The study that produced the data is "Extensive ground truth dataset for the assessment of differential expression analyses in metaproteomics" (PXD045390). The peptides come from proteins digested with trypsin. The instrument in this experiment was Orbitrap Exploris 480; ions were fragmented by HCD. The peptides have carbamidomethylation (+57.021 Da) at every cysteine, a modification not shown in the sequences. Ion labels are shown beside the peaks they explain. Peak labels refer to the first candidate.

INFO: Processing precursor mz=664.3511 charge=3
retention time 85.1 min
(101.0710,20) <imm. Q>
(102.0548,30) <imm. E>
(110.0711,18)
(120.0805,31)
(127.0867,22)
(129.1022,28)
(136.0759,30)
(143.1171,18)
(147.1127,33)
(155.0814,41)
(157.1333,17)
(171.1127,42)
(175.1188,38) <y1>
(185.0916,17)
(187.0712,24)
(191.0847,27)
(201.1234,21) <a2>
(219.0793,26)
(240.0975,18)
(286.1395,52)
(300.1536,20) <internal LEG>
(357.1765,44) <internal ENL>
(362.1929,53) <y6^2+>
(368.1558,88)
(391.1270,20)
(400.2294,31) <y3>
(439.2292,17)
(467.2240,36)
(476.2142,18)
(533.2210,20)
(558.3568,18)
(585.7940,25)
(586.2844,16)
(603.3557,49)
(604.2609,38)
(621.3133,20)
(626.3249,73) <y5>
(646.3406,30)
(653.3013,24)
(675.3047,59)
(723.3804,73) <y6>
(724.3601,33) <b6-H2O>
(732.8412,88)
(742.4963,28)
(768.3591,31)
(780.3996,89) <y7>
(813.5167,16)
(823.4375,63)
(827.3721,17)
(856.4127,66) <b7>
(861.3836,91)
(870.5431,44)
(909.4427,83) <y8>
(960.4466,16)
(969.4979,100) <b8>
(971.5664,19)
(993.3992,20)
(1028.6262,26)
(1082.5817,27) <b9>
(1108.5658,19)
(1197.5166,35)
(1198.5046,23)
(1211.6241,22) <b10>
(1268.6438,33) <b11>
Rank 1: DLVREENLLEGPPEPQR [90%]
PTMs: none
Theoretical neutral mass: 1990.0120 Da
Error: +9.8 ppm
Bonds covered: 8 of 16
Observed mass: 1990.031 Da